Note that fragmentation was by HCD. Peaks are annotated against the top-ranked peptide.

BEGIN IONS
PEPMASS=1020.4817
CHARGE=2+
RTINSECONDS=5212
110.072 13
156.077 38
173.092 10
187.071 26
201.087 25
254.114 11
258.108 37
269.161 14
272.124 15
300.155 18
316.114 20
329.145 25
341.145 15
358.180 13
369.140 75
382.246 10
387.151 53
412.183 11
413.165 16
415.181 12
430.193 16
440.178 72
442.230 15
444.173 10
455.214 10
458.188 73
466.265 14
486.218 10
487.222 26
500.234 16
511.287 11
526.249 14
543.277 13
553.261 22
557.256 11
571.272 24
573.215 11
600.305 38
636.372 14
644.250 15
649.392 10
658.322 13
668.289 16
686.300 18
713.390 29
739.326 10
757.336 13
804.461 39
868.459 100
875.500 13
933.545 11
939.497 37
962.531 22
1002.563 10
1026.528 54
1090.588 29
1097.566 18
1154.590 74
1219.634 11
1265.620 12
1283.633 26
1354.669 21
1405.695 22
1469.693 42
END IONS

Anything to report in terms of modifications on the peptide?
Yes. Modification list: oxidation on M16.

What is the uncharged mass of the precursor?
2038.949 Da, calculated as (m/z − 1.00728) × 2.

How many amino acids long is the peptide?
Number of residues: 20.

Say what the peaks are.
110.072 -> imm. H | 156.077 -> y1 | 173.092 -> a2 | 187.071 -> internal-AD | 201.087 -> b2 | 254.114 -> b3-H2O | 258.108 -> internal-AAD | 269.161 -> y2 | 272.124 -> b3 | 300.155 -> internal-DAI | 316.114 -> internal-DAE | 329.145 -> internal-AADA | 358.180 -> internal-PLM[Oxidation] | 369.140 -> b4-H2O | 382.246 -> y3 | 387.151 -> b4 | 415.181 -> internal-DAID | 430.193 -> a5 | 440.178 -> b5-H2O | 458.188 -> b5 | 487.222 -> internal-PLM[Oxidation]E | 511.287 -> y4 | 543.277 -> a6 | 553.261 -> b6-H2O | 571.272 -> b6 | 600.305 -> internal-PLM[Oxidation]EL | 658.322 -> y5 | 668.289 -> b7-H2O | 686.300 -> b7 | 713.390 -> internal-PLM[Oxidation]ELL | 739.326 -> b8-H2O | 757.336 -> b8 | 804.461 -> y7-CH4SO | 868.459 -> y7 | 875.500 -> y8-CH4SO | 939.497 -> y8 | 962.531 -> y9-CH4SO | 1026.528 -> y9 | 1090.588 -> y11-CH4SO | 1097.566 -> y10 | 1154.590 -> y11 | 1219.634 -> y12-CH4SO | 1265.620 -> y12-H2O | 1283.633 -> y12 | 1354.669 -> y13 | 1405.695 -> y14-CH4SO | 1469.693 -> y14

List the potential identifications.
EAADAIDAEGASAPLM[Oxidation]ELLH
Match confidence: firm, 99%

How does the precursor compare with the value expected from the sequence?
The calculated m/z is 1020.4831, so the error is -1.4 ppm.

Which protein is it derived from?
Junction plakoglobin (JUP, P14923), residues 616 to 635.

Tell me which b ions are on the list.
b2, b3, b4, b5, b6, b7 and b8.

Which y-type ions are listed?
y1, y2, y3, y4, y5, y7, y8, y9, y10, y11, y12, y13 and y14.